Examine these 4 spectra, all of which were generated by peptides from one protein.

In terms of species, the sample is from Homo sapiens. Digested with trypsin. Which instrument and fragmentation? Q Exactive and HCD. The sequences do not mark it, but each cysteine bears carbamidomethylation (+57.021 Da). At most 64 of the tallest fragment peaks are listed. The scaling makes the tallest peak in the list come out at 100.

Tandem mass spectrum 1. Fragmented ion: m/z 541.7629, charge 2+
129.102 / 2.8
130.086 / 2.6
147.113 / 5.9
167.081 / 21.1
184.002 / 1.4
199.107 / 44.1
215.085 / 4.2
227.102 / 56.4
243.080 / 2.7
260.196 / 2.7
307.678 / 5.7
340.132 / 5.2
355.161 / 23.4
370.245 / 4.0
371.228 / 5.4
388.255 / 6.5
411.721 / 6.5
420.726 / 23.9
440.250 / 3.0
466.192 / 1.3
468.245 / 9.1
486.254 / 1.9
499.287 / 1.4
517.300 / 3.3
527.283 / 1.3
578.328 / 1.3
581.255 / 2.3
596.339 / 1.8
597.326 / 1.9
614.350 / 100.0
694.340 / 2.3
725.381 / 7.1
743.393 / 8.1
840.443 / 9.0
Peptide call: (pyro)-QMPEPEQLK - 0.99
Fragment assignments: y1 (147.113); y2 (260.196); y3 (388.255); y4 (517.300); y5 (614.350); y5(2+) (307.678); y6 (743.393); y7 (840.443); y7(2+) (420.726); b2 (243.080); b3 (340.132); y1-H2O (129.102); y1-NH3 (130.086); y3-H2O (370.245); y3-NH3 (371.228); y4-H2O (499.287); y5-H2O (596.339); y5-NH3 (597.326); y6-H2O (725.381); y7-H2O(2+) (411.721); a2 (215.085); internal PE-CO (199.107); internal PE (227.102); internal PEQ (355.161); internal PEQL (468.245); internal PEPEQ (581.255); internal PEPEQL (694.340)

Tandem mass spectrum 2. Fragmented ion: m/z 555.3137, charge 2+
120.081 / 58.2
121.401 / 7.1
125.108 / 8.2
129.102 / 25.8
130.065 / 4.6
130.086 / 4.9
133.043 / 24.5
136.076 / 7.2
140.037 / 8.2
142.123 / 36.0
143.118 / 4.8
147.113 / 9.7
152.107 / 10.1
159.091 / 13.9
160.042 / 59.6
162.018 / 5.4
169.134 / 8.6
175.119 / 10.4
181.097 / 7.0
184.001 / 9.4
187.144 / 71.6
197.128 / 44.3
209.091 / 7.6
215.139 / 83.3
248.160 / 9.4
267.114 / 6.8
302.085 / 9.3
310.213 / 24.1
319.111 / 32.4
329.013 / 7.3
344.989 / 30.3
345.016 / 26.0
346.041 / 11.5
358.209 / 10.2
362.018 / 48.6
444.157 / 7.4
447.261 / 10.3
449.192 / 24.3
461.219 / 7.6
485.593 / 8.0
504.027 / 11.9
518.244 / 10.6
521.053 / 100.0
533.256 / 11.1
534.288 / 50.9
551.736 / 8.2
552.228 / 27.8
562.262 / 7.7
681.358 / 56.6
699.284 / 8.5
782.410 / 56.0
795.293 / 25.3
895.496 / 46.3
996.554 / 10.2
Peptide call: LTLTFSAQTK - 0.99
Fragment assignments: y1 (147.113); y2 (248.160); y4 (447.261); y5 (534.288); y6 (681.358); y7 (782.410); y8 (895.496); y9 (996.554); b2 (215.139); y1-H2O (129.102); y1-NH3 (130.086); y3-H2O (358.209); b2-H2O (197.128); b3-H2O (310.213); a2 (187.144); imm. F (120.081)

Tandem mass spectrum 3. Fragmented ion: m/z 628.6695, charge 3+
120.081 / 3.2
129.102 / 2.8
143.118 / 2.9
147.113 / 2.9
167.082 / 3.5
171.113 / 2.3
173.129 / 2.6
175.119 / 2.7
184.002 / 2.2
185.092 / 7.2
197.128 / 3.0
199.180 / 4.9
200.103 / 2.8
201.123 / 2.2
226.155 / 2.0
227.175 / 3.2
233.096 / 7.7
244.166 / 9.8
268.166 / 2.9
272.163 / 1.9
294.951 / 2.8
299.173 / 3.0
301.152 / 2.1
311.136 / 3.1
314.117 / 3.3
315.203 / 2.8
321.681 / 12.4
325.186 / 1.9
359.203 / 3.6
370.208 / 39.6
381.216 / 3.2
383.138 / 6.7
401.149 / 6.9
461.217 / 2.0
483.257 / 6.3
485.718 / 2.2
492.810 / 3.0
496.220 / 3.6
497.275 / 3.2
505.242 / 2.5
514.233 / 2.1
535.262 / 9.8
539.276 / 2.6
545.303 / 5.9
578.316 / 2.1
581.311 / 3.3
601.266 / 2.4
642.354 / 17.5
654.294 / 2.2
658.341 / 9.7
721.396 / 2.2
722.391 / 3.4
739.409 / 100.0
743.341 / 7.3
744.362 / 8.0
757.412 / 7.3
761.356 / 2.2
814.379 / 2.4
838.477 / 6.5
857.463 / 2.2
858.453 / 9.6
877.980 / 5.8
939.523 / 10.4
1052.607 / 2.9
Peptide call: EMASLSAAAITVPPSVPSR - 0.99
Fragment assignments: y1 (175.119); y3 (359.203); y5 (545.303); y6 (642.354); y6(2+) (321.681); y7 (739.409); y7(2+) (370.208); y8 (838.477); y9 (939.523); y10 (1052.607); y18(2+) (877.980); b8 (761.356); y7-H2O (721.396); b3-H2O (314.117); b4-H2O (401.149); b5-H2O (514.233); b6-H2O (601.266); b8-H2O (743.341); b9-H2O (814.379); a2 (233.096); internal PS-H2O (167.082); internal SL-CO (173.129); internal PS (185.092); internal VP (197.128); internal SL (201.123); internal ASL (272.163); internal SAAA (301.152); internal VPPS (381.216)

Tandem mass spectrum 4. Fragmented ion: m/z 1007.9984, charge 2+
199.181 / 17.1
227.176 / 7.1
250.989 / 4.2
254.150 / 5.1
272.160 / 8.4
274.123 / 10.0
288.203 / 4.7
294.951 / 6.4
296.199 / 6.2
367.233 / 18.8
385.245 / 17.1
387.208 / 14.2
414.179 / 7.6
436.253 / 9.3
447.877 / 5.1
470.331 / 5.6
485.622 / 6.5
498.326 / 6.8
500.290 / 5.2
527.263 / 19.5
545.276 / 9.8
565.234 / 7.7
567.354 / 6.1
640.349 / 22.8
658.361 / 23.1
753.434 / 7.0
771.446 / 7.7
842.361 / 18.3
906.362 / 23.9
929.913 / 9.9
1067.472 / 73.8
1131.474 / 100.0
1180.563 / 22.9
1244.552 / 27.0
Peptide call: LLSALCILPQPEDM(ox)NER - 0.99
Fragment assignments: y4 (565.234); y7 (906.362); y9 (1131.474); y10 (1244.552); b2 (227.176); b4 (385.245); b5 (498.326); b6 (658.361); b7 (771.446); y7-CH4SO (842.361); y9-CH4SO (1067.472); y10-CH4SO (1180.563); b3-H2O (296.199); b4-H2O (367.233); b6-H2O (640.349); b7-H2O (753.434); a2 (199.181); a5 (470.331); internal LSA-H2O (254.150); internal LSA (272.160); internal LC (274.123); internal LCI (387.208); internal LPQP (436.253); internal LCIL (500.290)

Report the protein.
Protein diaphanous homolog 1 (DIAPH1, O60610).

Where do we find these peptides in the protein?
LLSALCILPQPEDMNER (262-278), EMASLSAAAITVPPSVPSR (561-579), LTLTFSAQTK (815-824), QMPEPEQLK (897-905).

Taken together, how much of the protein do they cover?
55/1272 residues (4%).